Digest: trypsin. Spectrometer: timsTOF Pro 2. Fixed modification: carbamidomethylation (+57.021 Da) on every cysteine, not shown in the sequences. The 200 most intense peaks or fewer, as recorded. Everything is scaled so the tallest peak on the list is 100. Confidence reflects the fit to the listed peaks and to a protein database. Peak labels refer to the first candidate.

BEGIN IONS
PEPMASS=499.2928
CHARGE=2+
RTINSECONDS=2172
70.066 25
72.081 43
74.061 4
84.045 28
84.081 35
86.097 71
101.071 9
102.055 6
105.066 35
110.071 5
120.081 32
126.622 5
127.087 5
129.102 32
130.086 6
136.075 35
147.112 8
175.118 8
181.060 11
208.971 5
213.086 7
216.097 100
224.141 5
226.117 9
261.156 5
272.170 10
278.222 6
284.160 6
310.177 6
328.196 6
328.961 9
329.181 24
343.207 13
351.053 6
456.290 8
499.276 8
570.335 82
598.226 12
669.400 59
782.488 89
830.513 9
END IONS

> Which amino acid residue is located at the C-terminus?
The residue is arginine (R).

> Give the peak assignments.
175.118,y1
272.170,y2
343.207,y3
456.290,y4
570.335,y5
669.400,y6
782.488,y7
216.097,b2
329.181,b3
70.066,immonium P
72.081,immonium V
84.045,immonium Q-NH3
86.097,immonium L/I
101.071,immonium Q

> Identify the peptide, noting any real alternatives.
SQLVNIAPR (99%)

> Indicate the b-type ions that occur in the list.
b2 and b3.

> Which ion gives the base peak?
m/z 216.097 is labelled b2, which refers to the first 2 residues (SQ), charge 1+.

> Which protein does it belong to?
DNA ligase (PtLigIV_1, Q3SE75), residues 790 to 798 (not unique: other genes encoding it, 2).